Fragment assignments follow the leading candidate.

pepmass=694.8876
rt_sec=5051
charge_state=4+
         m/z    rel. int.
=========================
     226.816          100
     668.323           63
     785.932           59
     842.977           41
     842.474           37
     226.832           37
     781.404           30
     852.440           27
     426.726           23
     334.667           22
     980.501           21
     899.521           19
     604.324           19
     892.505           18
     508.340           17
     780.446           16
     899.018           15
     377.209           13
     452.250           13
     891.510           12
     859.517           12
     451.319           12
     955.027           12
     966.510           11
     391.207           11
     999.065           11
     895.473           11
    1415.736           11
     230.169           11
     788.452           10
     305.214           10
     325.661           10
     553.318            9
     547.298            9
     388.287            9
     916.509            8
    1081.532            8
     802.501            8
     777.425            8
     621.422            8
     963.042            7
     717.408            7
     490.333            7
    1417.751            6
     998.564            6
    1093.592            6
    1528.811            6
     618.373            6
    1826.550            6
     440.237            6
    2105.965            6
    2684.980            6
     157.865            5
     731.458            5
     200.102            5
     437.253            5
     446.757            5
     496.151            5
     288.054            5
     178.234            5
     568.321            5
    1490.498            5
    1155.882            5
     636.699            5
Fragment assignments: cleaved tag (305.214); y3 (440.237); b1 (452.250); y4 (553.318); b3-CH4SO (604.324); b3 (668.323); b4-CH4SO (717.408); y11-NH3²⁺ (777.425); y6 (780.446); b4 (781.404); y11²⁺ (785.932); y12²⁺ (842.474); y12²⁺ iso1 (842.977); b5 (852.440); y7 (895.473); y13²⁺ (899.018); y13²⁺ iso1 (899.521); b6-CH4SO (916.509); y14²⁺ (963.042); y8 (966.510); b6 (980.501); y15²⁺ (998.564); y15²⁺ iso1 (999.065); y9 (1081.532); b7 (1093.592)
Best candidate: [TMTpro]-M[Oxidation]TDIAQLLGK[TMTpro]DADNLLQHR (99%)
PTMs: a TMTpro tag on the N-terminus, oxidation on M1 and a TMTpro tag on K10 | Explained intensity: 50% | Cleavages seen: 13 of 18 | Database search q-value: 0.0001 | Measured neutral mass: 2775.521 Da | Residues the ladder does not order: T2-D3, G9-K10, N14-L15, Q17-R19
Apparently also in the isolation window: [TMTpro]-IAELAGFSVPENTK[TMTpro] [z=3] - y1 (451.319); b3 (618.373); b4 (731.458); b5 (802.501); b6 (859.517); y5 (892.505)

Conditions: The protease used was trypsin. Mass spectrometer: Orbitrap Fusion Lumos.